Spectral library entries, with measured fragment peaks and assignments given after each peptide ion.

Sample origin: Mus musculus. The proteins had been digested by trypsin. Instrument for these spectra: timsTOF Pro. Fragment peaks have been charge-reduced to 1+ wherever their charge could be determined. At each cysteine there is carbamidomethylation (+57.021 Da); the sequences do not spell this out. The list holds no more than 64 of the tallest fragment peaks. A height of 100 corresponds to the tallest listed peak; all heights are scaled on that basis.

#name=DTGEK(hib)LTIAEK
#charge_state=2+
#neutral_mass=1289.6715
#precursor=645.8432
(344.1820) 2 = int EK(hib)
(347.1940) 4 = y3
(403.1482) 3 = b4
(444.7748) 2 = y7^2+
(456.2810) 1
(460.2756) 4 = y4
(509.7908) 1
(528.8076) 2 = y9-H2O^2+
(561.3245) 12 = y5
(592.7981) 1
(599.2653) 3 = b5-H2O
(617.2783) 4 = b5
(619.3057) 1
(665.2706) 1
(674.4074) 20 = y6
(676.4050) 2
(682.9208) 1
(685.0367) 1
(703.3708) 1
(708.2902) 1
(730.3673) 6 = b6
(763.3387) 1
(777.3746) 1
(813.4082) 3 = b7-H2O
(831.4139) 4 = b7
(836.3578) 1
(870.5311) 1 = y7-H2O
(879.4255) 1
(888.5372) 13 = y7
(926.4886) 1 = b8-H2O
(946.4982) 1
(949.4178) 1
(993.5129) 1
(1015.5389) 3 = b9
(1017.5899) 2 = y8
(1056.5891) 1 = y9-H2O
(1060.4773) 1
(1063.5227) 1
(1074.6069) 29 = y9
(1076.6486) 1
(1134.5822) 2
(1175.6534) 4 = y10
(1203.6464) 1
(1210.6165) 1
(1246.5472) 1
(1272.6650) 22
(1290.6735) 100 = parent
Assignment confidence: good

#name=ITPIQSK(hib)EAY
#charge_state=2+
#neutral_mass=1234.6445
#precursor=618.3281
(215.1393) 7 = b2
(253.1192) 3 = y2
(311.6773) 2
(339.2009) 4 = int PIQ
(377.2029) 2
(382.1588) 4 = y3
(385.2087) 2
(411.1572) 2
(415.2167) 3 = int K(hib)EA
(418.7433) 3 = b7-H2O^2+
(425.2727) 8 = b4
(427.1828) 2
(431.2171) 3
(443.2741) 2
(457.3062) 2
(471.7464) 2
(502.2559) 4 = y8-H2O^2+
(547.2996) 2
(553.3339) 11 = b5
(559.2699) 6 = int QSK(hib)E
(577.3297) 3
(596.2916) 6 = y4
(609.8126) 3 = parent-NH3^2+
(610.7849) 3
(612.2946) 3
(622.3526) 5 = b6-H2O
(630.3058) 4
(640.3624) 11 = b6
(641.2739) 3
(646.6100) 3
(683.3233) 22 = y5
(706.3962) 6
(751.3961) 4
(769.4055) 17 = int PIQSK(hib)E
(792.3979) 2
(794.3675) 4
(811.3817) 25 = y6
(821.9082) 2
(822.4461) 2
(823.4394) 3
(840.4406) 18
(854.4983) 12 = b7
(857.4732) 2
(876.4716) 2
(877.5052) 3
(902.4725) 2
(965.5273) 9 = b8-H2O
(983.5369) 32 = b8
(999.6166) 5
(1003.5093) 2 = y8-H2O
(1017.5515) 3
(1021.5182) 17 = y8
(1038.5679) 2
(1050.5261) 2
(1054.5732) 18 = b9
(1235.5677) 7
(1236.6418) 18
(1237.5204) 4
(1237.5992) 7
(1307.7307) 4
(1408.7803) 15
(1507.8413) 22
(1638.8879) 100
(1673.9631) 2
Assignment confidence: good